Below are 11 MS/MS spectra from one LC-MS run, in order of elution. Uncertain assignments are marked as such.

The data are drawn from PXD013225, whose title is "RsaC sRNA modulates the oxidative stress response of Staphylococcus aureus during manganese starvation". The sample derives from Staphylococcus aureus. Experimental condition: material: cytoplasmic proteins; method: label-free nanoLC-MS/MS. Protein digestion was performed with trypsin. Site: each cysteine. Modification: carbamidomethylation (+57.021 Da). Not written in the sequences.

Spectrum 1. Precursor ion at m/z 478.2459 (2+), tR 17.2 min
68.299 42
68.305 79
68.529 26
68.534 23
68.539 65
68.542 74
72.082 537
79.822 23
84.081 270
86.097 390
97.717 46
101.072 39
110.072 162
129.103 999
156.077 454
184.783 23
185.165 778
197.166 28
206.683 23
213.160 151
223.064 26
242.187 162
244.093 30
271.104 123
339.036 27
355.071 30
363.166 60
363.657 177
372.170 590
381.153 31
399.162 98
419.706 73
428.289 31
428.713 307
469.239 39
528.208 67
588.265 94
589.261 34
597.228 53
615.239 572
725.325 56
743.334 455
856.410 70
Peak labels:
  156.077 y1 +H
  271.104 y2 +D
  399.162 y3 +Q
  528.208 y4 +E
  615.239 y5 +S
  743.334 y6 +K
  372.170 y6^2+
  428.713 y7^2+ +L
  213.160 b2 +VL
  428.289 b4 +KS
  381.153 y3-18
  597.228 y5-18
  725.325 y6-18
  363.166 y6-18^2+
  363.657 y6-17^2+
  419.706 y7-18^2+
  185.165 a2
  469.239 precursor-18^2+
  242.187 internal LK
  244.093 internal QD
  72.082 immonium V
  84.081 immonium K-17
  86.097 immonium L/I
  101.072 immonium Q
  110.072 immonium H
Peptide call: VLKSEQDH (0.99)
Modifications: none; Theoretical neutral mass: 954.4771 Da; Share of listed intensity explained: 77%; Cleavages seen: 7 of 7; Observed mass: 954.477 Da

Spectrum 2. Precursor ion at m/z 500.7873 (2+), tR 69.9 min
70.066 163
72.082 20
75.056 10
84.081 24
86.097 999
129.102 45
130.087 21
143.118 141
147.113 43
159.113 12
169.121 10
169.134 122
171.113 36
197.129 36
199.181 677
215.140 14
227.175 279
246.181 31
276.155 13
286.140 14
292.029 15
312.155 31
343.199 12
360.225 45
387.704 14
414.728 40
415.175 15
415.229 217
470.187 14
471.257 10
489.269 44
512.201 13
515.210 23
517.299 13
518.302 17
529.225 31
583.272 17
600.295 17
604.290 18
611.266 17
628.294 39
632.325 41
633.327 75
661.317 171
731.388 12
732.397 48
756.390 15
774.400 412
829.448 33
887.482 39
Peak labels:
  147.113 y1 +K
  246.181 y2 +V
  360.225 y3 +N
  489.269 y4 +E
  604.290 y5 +D
  661.317 y6 +G
  774.400 y7 +L
  387.704 y7^2+
  887.482 y8 +I
  227.175 b2 +II
  129.102 y1-18
  130.087 y1-17
  343.199 y3-17
  471.257 y4-18
  756.390 y7-18
  199.181 a2
  143.118 internal LG-28
  171.113 internal LG
  286.140 internal LGD
  72.082 immonium V
  84.081 immonium K-17
  86.097 immonium L/I
Peptide call: IILGDENVK (0.99)
Modifications: none; Theoretical neutral mass: 999.5601 Da; Share of listed intensity explained: 74%; Cleavages seen: 8 of 8; Observed mass: 999.560 Da

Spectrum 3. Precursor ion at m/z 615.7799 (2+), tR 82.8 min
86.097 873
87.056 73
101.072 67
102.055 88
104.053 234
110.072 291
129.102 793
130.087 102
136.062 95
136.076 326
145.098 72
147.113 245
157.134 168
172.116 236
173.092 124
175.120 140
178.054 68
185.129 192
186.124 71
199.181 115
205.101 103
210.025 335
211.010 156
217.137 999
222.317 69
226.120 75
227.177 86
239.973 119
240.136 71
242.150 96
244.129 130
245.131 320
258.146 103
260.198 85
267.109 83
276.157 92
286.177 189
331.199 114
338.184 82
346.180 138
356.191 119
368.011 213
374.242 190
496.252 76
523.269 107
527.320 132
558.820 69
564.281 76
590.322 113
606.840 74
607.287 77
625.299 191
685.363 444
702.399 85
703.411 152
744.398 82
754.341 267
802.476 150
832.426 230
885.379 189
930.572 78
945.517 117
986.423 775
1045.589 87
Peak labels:
  175.120 y1 +R
  338.184 y2 +Y
  496.252 y4 +AS
  625.299 y5 +E
  754.341 y6 +E
  885.379 y7 +M
  986.423 y8 +T
  245.131 b2 +MI
  346.180 b3 +T
  607.287 y5-18
  217.137 a2
  86.097 immonium L/I
  102.055 immonium E
  104.053 immonium M
  136.076 immonium Y
Peptide call: MITMEEASYR (0.99)
Modifications: none; Theoretical neutral mass: 1229.5420 Da; Share of listed intensity explained: 40%; Cleavages seen: 7 of 9; Observed mass: 1229.545 Da

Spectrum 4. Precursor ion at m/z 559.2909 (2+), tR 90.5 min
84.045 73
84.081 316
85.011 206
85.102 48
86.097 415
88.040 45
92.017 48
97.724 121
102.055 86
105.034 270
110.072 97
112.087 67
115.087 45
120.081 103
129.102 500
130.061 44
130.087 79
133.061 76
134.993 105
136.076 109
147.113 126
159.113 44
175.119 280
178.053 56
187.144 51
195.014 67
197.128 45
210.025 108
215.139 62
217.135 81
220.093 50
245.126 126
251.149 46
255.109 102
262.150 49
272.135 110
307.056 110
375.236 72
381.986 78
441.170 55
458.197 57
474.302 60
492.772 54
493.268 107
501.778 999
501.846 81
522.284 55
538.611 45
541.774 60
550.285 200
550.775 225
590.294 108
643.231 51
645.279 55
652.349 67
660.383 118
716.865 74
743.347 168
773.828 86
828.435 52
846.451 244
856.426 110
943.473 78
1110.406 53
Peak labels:
  175.119 y1 +R
  262.150 y2 +S
  375.236 y3 +I
  474.302 y4 +V
  660.383 y5 +W
  846.451 y7 +GE
  501.778 y8^2+ +R
  272.135 b2 +DR
  458.197 b4 +GE
  743.347 b6 +WV
  856.426 b7 +I
  943.473 b8 +S
  245.126 y2-17
  828.435 y7-18
  492.772 y8-18^2+
  493.268 y8-17^2+
  255.109 b2-17
  441.170 b4-17
  88.040 a1
  550.285 precursor-18^2+
  550.775 precursor-17^2+
  84.045 immonium E-18
  86.097 immonium L/I
  102.055 immonium E
  112.087 immonium R-17
Peptide call: DRGEWVISR (0.99)
Modifications: none; Theoretical neutral mass: 1116.5676 Da; Share of listed intensity explained: 51%; Cleavages seen: 7 of 8; Observed mass: 1116.567 Da

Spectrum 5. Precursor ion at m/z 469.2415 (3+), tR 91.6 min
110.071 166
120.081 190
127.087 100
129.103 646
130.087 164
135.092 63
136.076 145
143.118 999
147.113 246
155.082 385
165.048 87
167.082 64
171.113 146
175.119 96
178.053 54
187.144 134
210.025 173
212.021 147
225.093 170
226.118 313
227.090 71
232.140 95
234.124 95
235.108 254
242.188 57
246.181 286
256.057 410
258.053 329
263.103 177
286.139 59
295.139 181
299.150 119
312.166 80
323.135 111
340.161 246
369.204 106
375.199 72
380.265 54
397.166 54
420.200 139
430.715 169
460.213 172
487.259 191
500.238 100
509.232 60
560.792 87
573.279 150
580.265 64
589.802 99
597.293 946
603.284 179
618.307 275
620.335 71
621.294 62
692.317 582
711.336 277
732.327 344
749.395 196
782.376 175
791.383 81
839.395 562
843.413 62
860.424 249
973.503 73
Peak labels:
  175.119 y1 +R
  603.284 y5
  732.327 y6 +E
  860.424 y7 +K
  430.715 y7^2+
  973.503 y8 +L
  487.259 y8^2+
  560.792 y9^2+ +F
  618.307 y10^2+ +D
  171.113 b2 +GI
  286.139 b3 +D
  143.118 a2
  120.081 immonium F
Peptide call: GIDFLKENENAR (0.99)
Modifications: none; Theoretical neutral mass: 1404.6997 Da; Share of listed intensity explained: 24%; Cleavages seen: 7 of 11; Observed mass: 1404.703 Da

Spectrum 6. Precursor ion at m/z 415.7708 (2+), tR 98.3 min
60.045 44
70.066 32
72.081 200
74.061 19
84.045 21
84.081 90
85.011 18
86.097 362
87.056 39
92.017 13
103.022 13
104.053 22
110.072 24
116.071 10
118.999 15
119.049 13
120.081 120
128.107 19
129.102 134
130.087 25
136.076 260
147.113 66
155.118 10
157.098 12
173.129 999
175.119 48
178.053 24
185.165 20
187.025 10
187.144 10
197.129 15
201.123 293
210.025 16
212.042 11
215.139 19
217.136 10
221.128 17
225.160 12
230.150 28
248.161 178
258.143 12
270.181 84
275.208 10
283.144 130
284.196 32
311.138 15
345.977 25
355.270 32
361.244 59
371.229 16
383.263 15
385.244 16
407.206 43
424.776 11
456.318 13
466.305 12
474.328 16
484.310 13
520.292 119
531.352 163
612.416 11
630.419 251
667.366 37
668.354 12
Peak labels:
  147.113 y1 +K
  248.161 y2 +T
  361.244 y3 +I
  474.328 y4 +L
  531.352 y5 +G
  630.419 y6 +V
  201.123 b2 +SL
  129.102 y1-18
  130.087 y1-17
  230.150 y2-18
  456.318 y4-18
  60.045 a1
  173.129 a2
  157.098 internal VG
  187.144 internal IT-28
  197.129 internal IT-18
  215.139 internal IT
  270.181 internal LVG
  284.196 internal GLI
  383.263 internal LVGL
  385.244 internal GLIT
  72.081 immonium V
  74.061 immonium T
  84.081 immonium K-17
  86.097 immonium L/I
Peptide call: SLVGLITK (0.99)
Modifications: none; Theoretical neutral mass: 829.5273 Da; Share of listed intensity explained: 71%; Cleavages seen: 6 of 7; Observed mass: 829.527 Da

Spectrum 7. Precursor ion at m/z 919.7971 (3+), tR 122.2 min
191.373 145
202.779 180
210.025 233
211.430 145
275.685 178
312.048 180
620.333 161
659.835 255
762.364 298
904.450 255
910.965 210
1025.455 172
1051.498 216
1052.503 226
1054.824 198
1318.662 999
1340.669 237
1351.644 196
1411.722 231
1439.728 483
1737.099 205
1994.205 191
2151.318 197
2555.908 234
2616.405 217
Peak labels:
  762.364 y7
  904.450 y9 +AA
  1051.498 y10 +F
  1318.662 y13 +PGI
  659.835 y13^2+
  1340.669 b12
  1439.728 b13 +V
  1411.722 a13
  1052.503 y10 isotope
Peptide call: GEIVIDRNNNTNVPGIFAAGDVTDQK (0.60) or something unlisted (0.40)
Observed mass: 2756.369 Da

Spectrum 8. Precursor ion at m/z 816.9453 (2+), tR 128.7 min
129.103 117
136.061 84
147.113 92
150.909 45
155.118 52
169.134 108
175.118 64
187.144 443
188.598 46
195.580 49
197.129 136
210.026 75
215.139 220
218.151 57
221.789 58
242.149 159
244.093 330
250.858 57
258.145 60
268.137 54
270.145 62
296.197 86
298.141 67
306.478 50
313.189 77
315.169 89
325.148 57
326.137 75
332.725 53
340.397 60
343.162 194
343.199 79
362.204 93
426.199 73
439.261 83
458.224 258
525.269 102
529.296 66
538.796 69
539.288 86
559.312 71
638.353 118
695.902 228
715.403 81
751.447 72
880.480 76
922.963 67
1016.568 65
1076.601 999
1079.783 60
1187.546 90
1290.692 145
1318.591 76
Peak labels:
  147.113 y1 +K
  362.204 y3 +NT
  525.269 y4 +Y
  638.353 y5 +L
  880.480 y7 +EI
  1076.601 y9 +PV
  1290.692 y11 +DV
  215.139 b2 +TI
  343.199 b3 +Q
  458.224 b4 +D
  129.103 y1-18
  197.129 b2-18
  539.288 b5-18
  187.144 a2
  242.149 internal IQ
  244.093 internal QD
  296.197 internal VPV
  343.162 internal QDV
  715.403 internal PVEILY
Peptide call: TIQDVPVEILYNTK (0.99)
Modifications: none; Theoretical neutral mass: 1631.8770 Da; Share of listed intensity explained: 61%; Cleavages seen: 9 of 13; Observed mass: 1631.876 Da

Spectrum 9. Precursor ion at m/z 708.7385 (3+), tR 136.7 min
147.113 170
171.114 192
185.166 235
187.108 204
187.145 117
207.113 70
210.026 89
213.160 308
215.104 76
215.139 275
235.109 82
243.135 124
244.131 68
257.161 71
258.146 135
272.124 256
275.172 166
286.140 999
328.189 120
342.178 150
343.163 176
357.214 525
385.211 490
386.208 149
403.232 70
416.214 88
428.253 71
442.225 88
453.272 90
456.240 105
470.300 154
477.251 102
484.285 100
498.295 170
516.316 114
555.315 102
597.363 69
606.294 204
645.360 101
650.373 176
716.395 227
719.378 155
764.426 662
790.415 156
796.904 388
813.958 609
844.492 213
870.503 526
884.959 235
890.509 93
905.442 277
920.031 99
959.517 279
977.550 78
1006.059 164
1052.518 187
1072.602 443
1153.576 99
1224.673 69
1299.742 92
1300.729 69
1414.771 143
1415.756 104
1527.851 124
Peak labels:
  147.113 y1 +K
  275.172 y2 +Q
  403.232 y3 +Q
  516.316 y4 +L
  645.360 y5 +E
  716.395 y6 +A
  844.492 y7 +K
  959.517 y8 +D
  1072.602 y9 +L
  1299.742 y11 +NI
  650.373 y11^2+
  1414.771 y12 +D
  1527.851 y13 +L
  764.426 y13^2+
  813.958 y14^2+ +V
  870.503 y15^2+ +L
  920.031 y16^2+ +V
  977.550 y17^2+ +D
  1006.059 y18^2+ +G
  171.114 b2 +LG
  286.140 b3 +D
  385.211 b4 +V
  498.295 b5 +L
  597.363 b6 +V
  257.161 y2-18
  386.208 y3-17
  258.146 a3
  357.214 a4
  470.300 a5
  185.166 internal VL-28
  187.108 internal DV-28
  213.160 internal VL
  215.104 internal DV
  215.139 internal EL-28
  243.135 internal EL
  244.131 internal DK
  272.124 internal GDV
  328.189 internal DVL
  343.163 internal LDN
  428.253 internal LDKA
Peptide call: LGDVLVLDNILDKAELQQK (0.99)
Modifications: none; Theoretical neutral mass: 2123.1838 Da; Share of listed intensity explained: 74%; Cleavages seen: 17 of 18; Observed mass: 2123.194 Da

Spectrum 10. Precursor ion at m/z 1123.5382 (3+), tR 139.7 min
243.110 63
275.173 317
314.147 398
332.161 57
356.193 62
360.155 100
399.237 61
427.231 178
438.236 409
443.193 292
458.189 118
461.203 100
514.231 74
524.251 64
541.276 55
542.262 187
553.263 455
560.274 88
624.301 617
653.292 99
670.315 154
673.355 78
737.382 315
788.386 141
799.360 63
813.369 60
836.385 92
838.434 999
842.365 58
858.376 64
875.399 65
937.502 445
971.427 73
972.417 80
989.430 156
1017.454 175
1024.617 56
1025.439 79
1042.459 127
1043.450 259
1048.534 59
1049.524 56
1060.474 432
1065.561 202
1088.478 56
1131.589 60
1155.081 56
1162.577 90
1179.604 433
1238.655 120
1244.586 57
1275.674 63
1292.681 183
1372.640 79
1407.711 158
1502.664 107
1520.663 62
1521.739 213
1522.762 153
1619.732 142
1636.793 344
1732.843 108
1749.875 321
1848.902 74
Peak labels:
  275.173 y3 +AGK
  438.236 y4 +Y
  553.263 y5 +D
  624.301 y6 +A
  737.382 y7 +L
  838.434 y8 +T
  937.502 y9 +V
  1065.561 y10 +Q
  1179.604 y11 +N
  1292.681 y12 +L
  1407.711 y13 +D
  1521.739 y14 +N
  1636.793 y15 +D
  1749.875 y16 +L
  1155.081 y21^2+
  314.147 b3 +GQQ
  427.231 b4 +I
  541.276 b5 +N
  670.315 b6 +E
  842.365 b8 +GD
  989.430 b9 +F
  1060.474 b10 +A
  1520.663 b14
  1619.732 b15 +V
  1732.843 b16 +L
  1048.534 y10-17
  1162.577 y11-17
  1275.674 y12-17
  524.251 b5-17
  653.292 b6-17
  971.427 b9-18
  972.417 b9-17
  1042.459 b10-18
  1043.450 b10-17
  1502.664 b14-18
  399.237 a4
  243.110 internal NQ
  356.193 internal QIN
  360.155 internal PDF
  458.189 internal LDND
  461.203 internal PDFT
  560.274 internal PDFTV
  673.355 internal PDFTVL
Peptide call: GQQINEGDFAPDFTVLDNDLNQVTLADYAGK (0.99)
Modifications: none; Theoretical neutral mass: 3367.5844 Da; Share of listed intensity explained: 81%; Cleavages seen: 22 of 30; Observed mass: 3367.593 Da

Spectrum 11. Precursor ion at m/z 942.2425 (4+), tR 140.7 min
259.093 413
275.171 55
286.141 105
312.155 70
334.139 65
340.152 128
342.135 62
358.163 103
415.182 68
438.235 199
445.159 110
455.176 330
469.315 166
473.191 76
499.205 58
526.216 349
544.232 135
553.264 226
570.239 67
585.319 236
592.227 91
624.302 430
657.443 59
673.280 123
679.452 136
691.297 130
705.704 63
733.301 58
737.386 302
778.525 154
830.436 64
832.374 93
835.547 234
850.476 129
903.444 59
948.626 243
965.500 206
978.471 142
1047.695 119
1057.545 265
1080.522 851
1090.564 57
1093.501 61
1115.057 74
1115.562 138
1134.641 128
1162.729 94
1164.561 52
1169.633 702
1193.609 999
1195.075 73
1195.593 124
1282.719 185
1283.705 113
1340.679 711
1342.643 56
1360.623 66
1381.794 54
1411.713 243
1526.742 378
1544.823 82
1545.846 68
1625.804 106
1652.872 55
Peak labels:
  657.443 y6
  1169.633 y11
  585.319 y11^2+
  1282.719 y12 +I
  1381.794 y13 +V
  830.436 y15^2+ +DY
  1057.545 y19^2+
  1115.057 y20^2+ +D
  1195.075 y21^2+ +C
  469.315 b4
  679.452 b6 +PI
  778.525 b7 +V
  835.547 b8 +G
  948.626 b9 +I
  1047.695 b10 +V
  1162.729 b11 +D
  1652.872 b15
  275.171 b5-17^2+
  340.152 internal DEI-18
  358.163 internal DEI
  415.182 internal DDAI
  473.191 internal DEID
  570.239 internal PDEID
  733.301 internal PDEIDY
  1115.562 y20^2+ isotope
Peptide call: KLNIPIVGIVDTNCDPDEIDYVIPANDDAIRAVK (0.90)
Modifications: only the fixed ones; Theoretical neutral mass: 3764.9295 Da; Share of listed intensity explained: 31%; Cleavages seen: 15 of 33; Observed mass: 3764.941 Da